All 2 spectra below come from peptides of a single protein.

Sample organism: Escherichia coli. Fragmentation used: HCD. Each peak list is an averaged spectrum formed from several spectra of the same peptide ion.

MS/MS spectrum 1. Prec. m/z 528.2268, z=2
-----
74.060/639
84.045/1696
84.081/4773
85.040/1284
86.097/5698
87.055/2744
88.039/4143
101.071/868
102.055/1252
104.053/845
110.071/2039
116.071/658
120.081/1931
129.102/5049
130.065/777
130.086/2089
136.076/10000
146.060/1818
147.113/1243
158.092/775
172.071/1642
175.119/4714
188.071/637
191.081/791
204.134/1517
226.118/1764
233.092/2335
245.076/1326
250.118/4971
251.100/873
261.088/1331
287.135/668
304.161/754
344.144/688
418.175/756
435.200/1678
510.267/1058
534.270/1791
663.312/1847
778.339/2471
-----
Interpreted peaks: 175.119 [y(1)], 304.161 [y(2)], 435.200 [y(3)], 534.270 [y(4)], 663.312 [y(5)], 778.339 [y(6)], 158.092 [y(1)-NH3], 287.135 [y(2)-NH3], 418.175 [y(3)-NH3], 261.088 [b(2)-NH3], 87.055 [a(1)], 250.118 [a(2)], 245.076 [int. DE], 344.144 [int. DEV], 84.045 [E-H2O immonium], 88.039 [D immonium], 102.055 [E immonium], 104.053 [M immonium], 136.076 [Y immonium]
First choice: NYDEVMER, 0.99

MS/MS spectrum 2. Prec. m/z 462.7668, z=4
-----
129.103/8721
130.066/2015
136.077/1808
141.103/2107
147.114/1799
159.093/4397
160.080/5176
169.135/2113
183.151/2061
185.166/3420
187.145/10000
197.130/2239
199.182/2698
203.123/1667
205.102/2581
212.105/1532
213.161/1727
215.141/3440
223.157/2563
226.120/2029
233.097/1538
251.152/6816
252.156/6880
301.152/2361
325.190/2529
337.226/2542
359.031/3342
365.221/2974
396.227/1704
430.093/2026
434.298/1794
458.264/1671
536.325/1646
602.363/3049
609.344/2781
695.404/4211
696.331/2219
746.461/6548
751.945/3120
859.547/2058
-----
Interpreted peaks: 147.114 [y(1)], 536.325 [y(4)], 746.461 [y(6)], 859.547 [y(7)], 602.363 [y(10)^2+], 695.404 [y(11)^2+], 751.945 [y(12)^2+], 233.097 [b(2)], 129.103 [y(1)-H2O], 365.221 [y(6)-NH3^2+], 205.102 [a(2)], 458.264 [p-H2O^4+], 325.190 [int. PLN], 159.093 [W immonium]
First choice: MTILWSEKLPLNFKK, 0.99

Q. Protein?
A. Formate acetyltransferase 1 (pflB, P09373).

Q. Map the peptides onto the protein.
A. MTILWSEKLPLNFKK (372-386), NYDEVMER (472-479).

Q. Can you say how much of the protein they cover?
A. 23 of 760 residues covered (3%).